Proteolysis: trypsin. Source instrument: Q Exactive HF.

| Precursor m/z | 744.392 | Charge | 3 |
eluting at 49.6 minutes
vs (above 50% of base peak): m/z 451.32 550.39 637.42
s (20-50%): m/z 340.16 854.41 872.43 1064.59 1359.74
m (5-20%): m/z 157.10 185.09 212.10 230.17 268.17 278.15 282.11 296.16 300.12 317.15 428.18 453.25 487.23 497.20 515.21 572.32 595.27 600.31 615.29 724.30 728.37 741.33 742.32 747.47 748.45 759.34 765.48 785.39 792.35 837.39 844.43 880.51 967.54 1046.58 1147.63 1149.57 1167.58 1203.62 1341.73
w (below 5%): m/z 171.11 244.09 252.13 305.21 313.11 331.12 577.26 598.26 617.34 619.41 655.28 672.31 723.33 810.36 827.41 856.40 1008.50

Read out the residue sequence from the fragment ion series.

Neutral precursor mass: 2230.154 Da, from m/z 744.392 at charge 3+.

From a start of water plus a proton (19.018), the y ions read from the C-terminal end:
y1 451.32: +432.30 = K(+304.21)
y2 550.39: +99.07 = V
y3 637.42: +87.03 = S
y4 765.48: +128.06 = Q
y5 880.51: +115.03 = D
y6 967.54: +87.03 = S
y7 1064.59: +97.05 = P
y ion 1359.74: +295.15 = a stretch of undetermined residues
Delta (MH+ - last y): 871.42 = a stretch of undetermined residues

b ions read from the N-terminal end; the starting point is a proton (1.007):
b ion 453.25: +452.24 = a stretch of undetermined residues
b ion 600.31: +147.06 = F
b ion 728.37: +128.06 = Q
b ion 785.39: +57.02 = G
b ion 872.43: +87.04 = S
b ion 1167.58: +295.15 = a stretch of undetermined residues

What the steps support is {452.24}FQGS{295.15}PSDQSVK[+304.2071]; they leave the rest open.

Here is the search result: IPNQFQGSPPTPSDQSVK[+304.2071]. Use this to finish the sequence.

- IPNQ: calculated 452.238, observed 452.24
- PPT: calculated 295.153, observed 295.15
Whole peptide: calculated 2230.155 Da, measured 2230.154.

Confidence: almost certain
Interpreted peaks:
* 157.10 = internal-SP-CO
* 185.09 = internal-SP
* 212.10 = internal-PN
* 244.09 = internal-DQ
* 278.15 = internal-PPT-H2O
* 282.11 = internal-PSD-H2O
* 296.16 = internal-PPT
* 300.12 = internal-PSD
* 305.21 = cleaved tag
* 313.11 = internal-SDQ-H2O
* 331.12 = internal-SDQ
* 340.16 = internal-PNQ
* 428.18 = internal-PSDQ
* 451.32 = y1+
* 453.25 = b4+
* 487.23 = internal-PNQF
* 515.21 = internal-PSDQS
* 550.39 = y2+
* 572.32 = a5+
* 595.27 = internal-PPTPSD
* 600.31 = b5+
* 615.29 = internal-PNQFQ
* 619.41 = y3-H2O+
* 637.42 = y3+
* 672.31 = internal-PNQFQG
* 728.37 = b6+
* 747.47 = y4-H2O+
* 748.45 = y4-NH3+
* 765.48 = y4+
* 785.39 = b7+
* 844.43 = a8+
* 854.41 = b8-H2O+
* 872.43 = b8+
* 880.51 = y5+
* 967.54 = y6+
* 1046.58 = y7-H2O+
* 1064.59 = y7+
* 1147.63 = y8-H2O+
* 1149.57 = b11-H2O+
* 1167.58 = b11+
* 1341.73 = y10-H2O+
* 1359.74 = y10+